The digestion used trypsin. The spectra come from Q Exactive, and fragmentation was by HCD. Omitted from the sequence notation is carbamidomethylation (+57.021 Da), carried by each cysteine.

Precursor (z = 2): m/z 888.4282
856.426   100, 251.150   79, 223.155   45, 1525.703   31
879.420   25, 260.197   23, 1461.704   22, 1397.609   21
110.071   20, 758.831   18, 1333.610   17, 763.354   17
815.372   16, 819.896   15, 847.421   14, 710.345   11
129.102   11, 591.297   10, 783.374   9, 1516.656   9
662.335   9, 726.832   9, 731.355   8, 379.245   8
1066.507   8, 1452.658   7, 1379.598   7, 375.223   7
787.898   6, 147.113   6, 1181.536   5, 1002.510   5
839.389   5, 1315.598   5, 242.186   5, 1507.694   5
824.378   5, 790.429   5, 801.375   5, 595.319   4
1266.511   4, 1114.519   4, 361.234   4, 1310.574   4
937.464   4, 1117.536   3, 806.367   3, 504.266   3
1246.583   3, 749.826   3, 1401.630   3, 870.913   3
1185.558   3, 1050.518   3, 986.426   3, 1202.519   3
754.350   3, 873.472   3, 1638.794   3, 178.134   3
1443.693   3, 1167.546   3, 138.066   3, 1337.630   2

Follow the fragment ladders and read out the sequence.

The precursor sits at m/z 888.4282 with charge 2+, so the neutral mass is 1774.842 Da.

Starting from water plus a proton (19.018), the y series reads from the C-terminus:
y1 147.113: +128.095 = K
y2 260.197: +113.084 = L/I
y3 375.223: +115.026 = D
y4 504.266: +129.043 = E
y5 591.297: +87.031 = S
y6 662.335: +71.038 = A
y7 790.429: +128.094 = K
y8 937.464: +147.035 = M(+15.99)
y9 1066.507: +129.043 = E
y10 1181.536: +115.029 = D
y11 1310.574: +129.038 = E
y12 1397.609: +87.035 = S
y13 1525.703: +128.094 = K
y14 1638.794: +113.091 = L/I
From the last y ion to the whole peptide (MH+): 137.06 = H

Reading from the N-terminal end, the b series starts at a proton (1.007):
b2 251.150: +250.143 = a gap (could be H + L/I, in either order)
b3 379.245: +128.095 = K
b5 595.319: +216.074 = a gap (could be D + T, or E + S, in either order)
b6 710.345: +115.026 = D
b7 839.389: +129.044 = E
b8 986.426: +147.037 = M(+15.99)
b9 1114.519: +128.093 = K
b10 1185.558: +71.039 = A
b12 1401.630: +216.072 = a gap (could be D + T, or E + S, in either order)
b13 1516.656: +115.026 = D
Going from the last b ion to the whole peptide (MH+ minus water): 241.18 = a gap (could be K + L/I, in either order)

So the match is HLKSEDEM(ox)KASEDLK, and its mass works out to 1774.841 Da. These steps cannot tell L from I.

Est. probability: 99%
Annotation: {"p-CH4SO++": 856.43, "b2": 251.15, "a2": 223.16, "y13": 1525.70, "p-H2O++": 879.42, "y2": 260.20, "y13-CH4SO": 1461.70, "y12": 1397.61, "H immonium": 110.07, "b13++": 758.83, "y12-CH4SO": 1333.61, "y13++": 763.35, "b14++": 815.37, "y14++": 819.90, "b6": 710.35, "y1-H2O": 129.10, "y5": 591.30, "b13": 1516.66, "y6": 662.34, "y13-CH4SO++": 731.36, "b3": 379.25, "y9": 1066.51, "b13-CH4SO": 1452.66, "y12-H2O": 1379.60, "y3": 375.22, "y14-CH4SO++": 787.90, "y1": 147.11, "y10": 1181.54, "y9-CH4SO": 1002.51, "b7": 839.39, "y2-H2O": 242.19, "y13-H2O": 1507.69, "y7": 790.43, "b5": 595.32, "b9": 1114.52, "b3-H2O": 361.23, "y11": 1310.57, "y8": 937.46, "y10-CH4SO": 1117.54, "b14-H2O++": 806.37, "y4": 504.27, "y11-CH4SO": 1246.58, "b13-H2O++": 749.83, "b12": 1401.63, "b10": 1185.56, "b9-CH4SO": 1050.52, "b8": 986.43, "y13-H2O++": 754.35, "y8-CH4SO": 873.47, "y14": 1638.79, "b10-H2O": 1167.55, "b12-CH4SO": 1337.63}